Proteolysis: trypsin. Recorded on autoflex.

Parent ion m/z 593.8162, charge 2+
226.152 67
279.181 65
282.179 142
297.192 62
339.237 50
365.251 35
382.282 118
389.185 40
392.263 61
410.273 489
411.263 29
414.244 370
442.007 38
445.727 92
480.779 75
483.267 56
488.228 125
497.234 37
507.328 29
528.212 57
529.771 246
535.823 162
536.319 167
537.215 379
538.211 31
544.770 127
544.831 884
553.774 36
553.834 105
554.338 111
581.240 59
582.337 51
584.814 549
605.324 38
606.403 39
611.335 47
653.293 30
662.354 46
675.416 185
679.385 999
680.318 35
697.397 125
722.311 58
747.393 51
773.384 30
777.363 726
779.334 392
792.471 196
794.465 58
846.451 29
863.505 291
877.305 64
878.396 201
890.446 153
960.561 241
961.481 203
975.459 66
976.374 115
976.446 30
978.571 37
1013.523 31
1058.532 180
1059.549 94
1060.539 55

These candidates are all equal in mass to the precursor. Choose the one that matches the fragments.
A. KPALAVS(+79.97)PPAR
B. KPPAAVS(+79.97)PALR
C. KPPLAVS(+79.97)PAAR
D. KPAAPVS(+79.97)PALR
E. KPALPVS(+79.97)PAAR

E, peptide KPALPVS(+79.97)PAAR.

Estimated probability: 0.99
Peak labels:
679.385: y7-98
544.831: precursor-98^2
777.363: y7
584.814: precursor-18^2
410.273: b4
414.244: y4
863.505: y9-98
529.771: y10^2
960.561: y10-98
961.481: y9
792.471: y8-98
675.416: b7-98
1058.532: y10
890.446: y8
282.179: int. PAL
382.282: a4
445.727: y8^2
480.779: y10-98^2
226.152: b2
279.181: b3-18
297.192: b3
392.263: b4-18
581.240: y5
483.267: y5-98
582.337: y6-98
389.185: y7^2
606.403: b6
680.318: y6
773.384: b7
507.328: b5